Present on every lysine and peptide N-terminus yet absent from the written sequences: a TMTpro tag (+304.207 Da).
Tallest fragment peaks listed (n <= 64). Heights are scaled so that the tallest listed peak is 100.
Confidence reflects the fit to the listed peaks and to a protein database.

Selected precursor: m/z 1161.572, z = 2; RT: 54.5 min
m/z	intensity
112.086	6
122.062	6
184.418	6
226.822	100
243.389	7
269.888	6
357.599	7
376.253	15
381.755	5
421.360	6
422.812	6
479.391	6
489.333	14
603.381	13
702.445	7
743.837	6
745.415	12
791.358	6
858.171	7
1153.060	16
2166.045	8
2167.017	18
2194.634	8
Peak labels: 791.358 is y6, 376.253 is b1, 489.333 is b2, 603.381 is b3, 702.445 is b4, 1153.060 is parent-NH3++, 112.086 is imm(R-NH3)
Peptide: ALNVEEQSVQETEQEER
Reliability: good, 90%
Modified residues: only the fixed ones | Chemical formula: C89[13C]7H157N25[15N]2O39 | Calculated monoisotopic mass: 2321.1308 Da | Matched intensity: 27% | Neutral mass: 2321.129 Da

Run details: Digestion protease: trypsin. These spectra were measured on Orbitrap Fusion Lumos.